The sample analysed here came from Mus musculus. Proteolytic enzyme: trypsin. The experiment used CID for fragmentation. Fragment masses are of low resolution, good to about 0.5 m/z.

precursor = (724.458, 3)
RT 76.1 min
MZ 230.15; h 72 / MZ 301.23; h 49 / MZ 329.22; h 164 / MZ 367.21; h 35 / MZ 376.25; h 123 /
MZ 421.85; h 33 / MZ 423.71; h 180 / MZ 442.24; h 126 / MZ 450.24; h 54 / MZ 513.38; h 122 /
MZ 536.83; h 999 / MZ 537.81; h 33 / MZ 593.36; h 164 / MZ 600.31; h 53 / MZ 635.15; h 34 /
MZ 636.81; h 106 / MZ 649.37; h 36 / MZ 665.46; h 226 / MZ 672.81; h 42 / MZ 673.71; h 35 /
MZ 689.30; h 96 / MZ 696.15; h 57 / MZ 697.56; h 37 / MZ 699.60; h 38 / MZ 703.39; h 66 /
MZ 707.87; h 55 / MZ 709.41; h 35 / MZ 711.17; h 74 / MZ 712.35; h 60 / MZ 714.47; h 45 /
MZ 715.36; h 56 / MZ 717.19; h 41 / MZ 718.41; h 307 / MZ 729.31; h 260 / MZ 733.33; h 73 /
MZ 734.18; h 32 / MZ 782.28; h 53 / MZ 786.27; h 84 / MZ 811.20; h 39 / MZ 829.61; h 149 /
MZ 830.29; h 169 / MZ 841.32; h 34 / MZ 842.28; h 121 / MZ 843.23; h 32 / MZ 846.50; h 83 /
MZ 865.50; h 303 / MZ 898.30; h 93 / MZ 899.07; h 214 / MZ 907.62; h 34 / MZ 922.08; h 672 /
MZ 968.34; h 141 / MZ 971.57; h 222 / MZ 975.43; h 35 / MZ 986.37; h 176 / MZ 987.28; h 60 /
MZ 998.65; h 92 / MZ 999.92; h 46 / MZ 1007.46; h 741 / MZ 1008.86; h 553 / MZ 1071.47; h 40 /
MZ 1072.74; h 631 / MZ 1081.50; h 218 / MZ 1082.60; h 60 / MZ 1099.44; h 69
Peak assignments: 376.25 y1 +K(tmt), 733.33 y2 +K(tmt), 367.21 y2(2+), 846.50 y3 +L, 423.71 y3(2+), 1072.74 y5 +PE, 536.83 y5(2+), 593.36 y6(2+) +L, 636.81 y7(2+) +S, 665.46 y8(2+) +G, 786.27 y10(2+) +EL, 830.29 y11(2+) +S, 865.50 y12(2+) +A, 922.08 y13(2+) +I, 329.22 b1 +(tmt)-V, 442.24 b2 +I, 513.38 b3 +A, 600.31 b4 +S, 729.31 b5 +E, 842.28 b6 +L, 450.24 b7(2+) +G, 986.37 b8 +S, 1099.44 b9 +L, 898.30 b13(2+), 1081.50 b9-H2O, 301.23 a1, 718.41 p-H2O(3+), 734.18 y2+i, 843.23 b6+i, 987.28 b8+i, 1082.60 b9-H2O+i
Best hit: (tmt)-VIASELGSLPELK(tmt)K(tmt)
Reliability: 0.99
Competing matches: none found
PTMs: a TMT 6/10/11-plex tag on the N-terminus, a TMT 6/10/11-plex tag on K13 and a TMT 6/10/11-plex tag on K14
Formula: C91[13C]12H178N19[15N]3O27
Theoretical neutral mass: 2170.3545 Da
Matched intensity: 64%
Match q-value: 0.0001
Source protein: Leucine--tRNA ligase, cytoplasmic (Lars1, Q8BMJ2)
Position in protein: 973-986
Observed mass: 2170.352 Da